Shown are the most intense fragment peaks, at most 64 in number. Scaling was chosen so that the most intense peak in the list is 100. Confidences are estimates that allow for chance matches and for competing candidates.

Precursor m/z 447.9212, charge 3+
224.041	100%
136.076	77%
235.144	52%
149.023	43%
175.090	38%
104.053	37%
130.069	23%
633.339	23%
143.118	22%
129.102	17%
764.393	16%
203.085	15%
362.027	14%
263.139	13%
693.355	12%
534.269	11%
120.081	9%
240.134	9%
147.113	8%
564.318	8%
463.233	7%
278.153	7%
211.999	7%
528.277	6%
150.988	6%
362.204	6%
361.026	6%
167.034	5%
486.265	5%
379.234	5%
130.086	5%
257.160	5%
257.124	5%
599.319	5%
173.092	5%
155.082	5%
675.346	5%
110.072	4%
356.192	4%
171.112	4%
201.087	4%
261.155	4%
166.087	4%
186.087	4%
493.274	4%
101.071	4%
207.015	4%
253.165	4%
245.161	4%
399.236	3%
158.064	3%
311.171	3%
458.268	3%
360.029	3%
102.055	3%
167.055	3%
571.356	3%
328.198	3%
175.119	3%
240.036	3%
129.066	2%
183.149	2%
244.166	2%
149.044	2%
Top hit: IRESINGPITNK
Estimated confidence: 90%
Elemental formula: C57H100N18O19
Mass error: +0.4 ppm
Backbone bonds with an ion: 5 of 11
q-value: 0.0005
Peak assignments:
129.10,y1-H2O
147.11,y1
528.28,y10-NH3(2+)
362.20,y3
486.27,b4
130.09,y1-NH3
173.09,y3-NH3(2+)
261.16,y2
253.17,b2-NH3
399.24,b3
102.06,imm. E

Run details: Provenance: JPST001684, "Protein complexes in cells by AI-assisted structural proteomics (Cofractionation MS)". Sample species: Bacillus subtilis subsp. subtilis str. 168. Sample details: strain: 168. The proteins had been digested by trypsin. MS used: Q Exactive.